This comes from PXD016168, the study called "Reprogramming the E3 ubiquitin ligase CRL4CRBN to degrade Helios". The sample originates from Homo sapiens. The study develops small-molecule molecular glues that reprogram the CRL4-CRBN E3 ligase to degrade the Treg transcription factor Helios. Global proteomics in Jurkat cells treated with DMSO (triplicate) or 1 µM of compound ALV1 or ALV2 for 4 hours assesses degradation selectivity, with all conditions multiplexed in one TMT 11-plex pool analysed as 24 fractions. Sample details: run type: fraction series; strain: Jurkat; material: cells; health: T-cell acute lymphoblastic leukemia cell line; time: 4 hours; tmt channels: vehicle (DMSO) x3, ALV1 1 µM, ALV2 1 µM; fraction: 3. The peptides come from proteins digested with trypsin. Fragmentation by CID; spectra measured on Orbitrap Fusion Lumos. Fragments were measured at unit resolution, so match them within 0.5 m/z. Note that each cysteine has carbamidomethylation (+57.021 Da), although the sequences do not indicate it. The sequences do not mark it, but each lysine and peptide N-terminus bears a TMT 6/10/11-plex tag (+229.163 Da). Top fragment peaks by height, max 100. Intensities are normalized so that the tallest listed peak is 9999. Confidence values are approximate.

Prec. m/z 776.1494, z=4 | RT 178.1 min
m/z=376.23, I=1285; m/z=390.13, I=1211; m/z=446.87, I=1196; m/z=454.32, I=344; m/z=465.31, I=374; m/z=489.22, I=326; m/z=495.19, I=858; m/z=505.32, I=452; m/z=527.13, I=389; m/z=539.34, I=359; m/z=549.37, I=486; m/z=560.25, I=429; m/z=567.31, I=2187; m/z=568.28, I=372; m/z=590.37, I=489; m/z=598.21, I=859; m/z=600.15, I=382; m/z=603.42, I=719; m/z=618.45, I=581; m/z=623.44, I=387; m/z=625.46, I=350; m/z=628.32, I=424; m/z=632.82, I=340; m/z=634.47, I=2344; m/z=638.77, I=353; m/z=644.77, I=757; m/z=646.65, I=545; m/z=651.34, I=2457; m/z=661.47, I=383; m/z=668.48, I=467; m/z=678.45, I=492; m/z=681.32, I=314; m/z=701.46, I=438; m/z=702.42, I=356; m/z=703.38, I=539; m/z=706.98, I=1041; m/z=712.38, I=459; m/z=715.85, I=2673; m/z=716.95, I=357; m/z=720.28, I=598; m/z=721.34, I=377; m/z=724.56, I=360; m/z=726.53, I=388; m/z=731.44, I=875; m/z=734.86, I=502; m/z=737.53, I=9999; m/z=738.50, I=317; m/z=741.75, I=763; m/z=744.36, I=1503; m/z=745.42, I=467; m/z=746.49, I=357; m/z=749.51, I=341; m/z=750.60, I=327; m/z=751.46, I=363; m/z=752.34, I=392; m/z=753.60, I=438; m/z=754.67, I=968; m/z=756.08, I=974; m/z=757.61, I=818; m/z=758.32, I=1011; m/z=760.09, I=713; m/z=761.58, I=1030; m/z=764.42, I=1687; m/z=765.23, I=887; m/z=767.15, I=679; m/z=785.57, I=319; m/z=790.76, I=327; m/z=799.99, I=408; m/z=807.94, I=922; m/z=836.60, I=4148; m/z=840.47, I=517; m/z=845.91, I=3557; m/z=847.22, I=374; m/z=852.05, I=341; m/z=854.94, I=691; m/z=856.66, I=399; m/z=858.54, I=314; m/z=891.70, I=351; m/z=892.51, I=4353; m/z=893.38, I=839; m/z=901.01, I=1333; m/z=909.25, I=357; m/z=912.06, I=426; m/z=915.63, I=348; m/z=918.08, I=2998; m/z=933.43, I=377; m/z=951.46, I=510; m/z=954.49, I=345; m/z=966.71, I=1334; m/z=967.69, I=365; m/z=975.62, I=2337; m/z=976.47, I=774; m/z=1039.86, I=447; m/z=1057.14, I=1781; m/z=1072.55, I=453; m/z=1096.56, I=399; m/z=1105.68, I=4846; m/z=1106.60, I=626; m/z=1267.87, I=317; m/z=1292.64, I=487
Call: HSLPDLPYDYGALEPHINAQIMQLH (0.99)
Modified residues: only the fixed ones
Chemical formula: C138[13C]4H214N35[15N]O40S
Calculated monoisotopic mass: 3100.5643 Da
Precursor mass error: +1.3 ppm
Explained intensity: 56%
Source protein: Superoxide dismutase [Mn], mitochondrial (SOD2, P04179)
Measured neutral mass: 3100.568 Da
Cleavage: one end was not made by the enzyme
Order not fixed by the main ion series: H1-S2, P4-D5, Y10-G11, A12-E14, P15-I17, A19-H25
Labelled peaks: 737.53 y19(3+); 1105.68 y19(2+); 892.51 b6; 836.60 y15(2+) or b13(2+); 845.91 y22(3+); 918.08 y16(2+); 715.85 y12(2+) or b10(2+); 634.47 b9(2+); 975.62 y17(2+); 567.31 b3; 1057.14 y18(2+); 744.36 b11(2+); 966.71 y17-H2O(2+); 901.01 b14(2+); 390.13 b5(2+); 446.87 b6(2+); 706.98 y12-H2O(2+) or b10-H2O(2+); 807.94 y14(2+); 495.19 b7(2+); 893.38 b6 iso1; 840.47 y7; 568.28 b3 iso1; 954.49 y8; 454.32 b2